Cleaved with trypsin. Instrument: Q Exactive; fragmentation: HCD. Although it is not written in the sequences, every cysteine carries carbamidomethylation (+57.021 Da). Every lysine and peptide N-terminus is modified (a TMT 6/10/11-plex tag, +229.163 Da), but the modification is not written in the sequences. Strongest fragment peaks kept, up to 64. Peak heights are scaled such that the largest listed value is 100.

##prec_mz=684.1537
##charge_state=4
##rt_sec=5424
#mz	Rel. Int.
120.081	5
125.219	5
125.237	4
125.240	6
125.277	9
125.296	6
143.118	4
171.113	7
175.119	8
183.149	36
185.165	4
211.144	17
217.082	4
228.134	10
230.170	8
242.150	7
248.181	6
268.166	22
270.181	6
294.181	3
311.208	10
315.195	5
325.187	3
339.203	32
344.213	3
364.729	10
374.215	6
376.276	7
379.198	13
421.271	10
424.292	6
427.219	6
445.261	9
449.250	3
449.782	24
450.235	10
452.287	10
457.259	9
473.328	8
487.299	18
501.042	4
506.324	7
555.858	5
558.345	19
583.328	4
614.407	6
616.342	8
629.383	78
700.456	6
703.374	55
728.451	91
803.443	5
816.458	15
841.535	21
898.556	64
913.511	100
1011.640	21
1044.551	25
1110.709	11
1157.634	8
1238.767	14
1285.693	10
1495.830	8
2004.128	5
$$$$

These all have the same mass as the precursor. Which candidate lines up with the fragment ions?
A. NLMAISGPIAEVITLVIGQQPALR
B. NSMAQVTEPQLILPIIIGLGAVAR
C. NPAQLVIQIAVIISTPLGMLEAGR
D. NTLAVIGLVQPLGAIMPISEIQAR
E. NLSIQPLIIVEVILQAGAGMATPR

Answer D: NTLAVIGLVQPLGAIMPISEIQAR.

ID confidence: 99%
Ion assignments: internal AV-CO at 143.118, internal AV at 171.113, y1 at 175.119, internal PL-CO at 183.149, internal PL at 211.144, internal SE at 217.082, internal VQ at 228.134, tag ion at 230.170, internal IQ at 242.150, internal PLG at 268.166, internal VIG at 270.181, internal VQP at 325.187, internal QPL at 339.203, b1 at 344.213, y3 at 374.215, internal PISE at 427.219, b2 at 445.261, internal PLGAI at 452.287, y8++ at 457.259, y4 at 487.299, b3 at 558.345, internal PLGAIM at 583.328, y5 at 616.342, b4 at 629.383, a5 at 700.456, y6 at 703.374, b5 at 728.451, y15-H2O++ at 803.443, y7 at 816.458, b6 at 841.535, b7 at 898.556, y8 at 913.511, b8 at 1011.640, y9 at 1044.551, b9 at 1110.709, y10 at 1157.634, b10 at 1238.767, y12 at 1285.693, y14 at 1495.830